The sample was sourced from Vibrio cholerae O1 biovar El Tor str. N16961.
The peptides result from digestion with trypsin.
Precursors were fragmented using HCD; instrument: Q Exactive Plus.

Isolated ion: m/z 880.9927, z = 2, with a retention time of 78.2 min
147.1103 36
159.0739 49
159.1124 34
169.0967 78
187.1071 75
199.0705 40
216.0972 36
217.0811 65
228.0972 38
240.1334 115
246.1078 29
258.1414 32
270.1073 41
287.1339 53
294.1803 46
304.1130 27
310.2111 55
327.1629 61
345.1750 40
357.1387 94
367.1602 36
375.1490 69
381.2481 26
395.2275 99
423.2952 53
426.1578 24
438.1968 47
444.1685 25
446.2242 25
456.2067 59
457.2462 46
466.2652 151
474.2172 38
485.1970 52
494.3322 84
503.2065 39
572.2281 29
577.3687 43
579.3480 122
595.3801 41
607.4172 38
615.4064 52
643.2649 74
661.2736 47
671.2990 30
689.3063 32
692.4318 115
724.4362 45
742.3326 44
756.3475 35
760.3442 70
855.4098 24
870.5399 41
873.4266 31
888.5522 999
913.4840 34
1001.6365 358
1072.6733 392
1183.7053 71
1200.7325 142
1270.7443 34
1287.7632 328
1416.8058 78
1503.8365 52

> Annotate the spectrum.
m/z 147.1103: y1 +K
m/z 294.1803: y2 +F
m/z 395.2275: y3 +T
m/z 466.2652: y4 +A
m/z 579.3480: y5 +L
m/z 692.4318: y6 +L
m/z 888.5522: y8 +PV
m/z 1001.6365: y9 +L
m/z 1072.6733: y10 +A
m/z 1200.7325: y11 +Q
m/z 1287.7632: y12 +S
m/z 1416.8058: y13 +E
m/z 1503.8365: y14 +S
m/z 187.1071: b2 +VS
m/z 258.1414: b3 +A
m/z 345.1750: b4 +S
m/z 474.2172: b5 +E
m/z 689.3063: b7 +SQ
m/z 760.3442: b8 +A
m/z 873.4266: b9 +L
m/z 870.5399: y8-H2O
m/z 1183.7053: y11-NH3
m/z 1270.7443: y12-NH3
m/z 169.0967: b2-H2O
m/z 240.1334: b3-H2O
m/z 327.1629: b4-H2O
m/z 456.2067: b5-H2O
m/z 671.2990: b7-H2O
m/z 742.3326: b8-H2O
m/z 855.4098: b9-H2O
m/z 159.1124: a2
m/z 446.2242: a5
m/z 199.0705: int. SE-H2O
m/z 216.0972: int. SQ
m/z 217.0811: int. SE
m/z 228.0972: int. SAS-H2O
m/z 246.1078: int. SAS
m/z 287.1339: int. SQA
m/z 304.1130: int. SES
m/z 310.2111: int. LPV
m/z 375.1490: int. SASE
m/z 381.2481: int. ALPV
m/z 423.2952: int. LPVL
m/z 494.3322: int. PVLLA
m/z 595.3801: int. PVLLAT

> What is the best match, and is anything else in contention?
VSASESQALPVLLATFK, probability 99%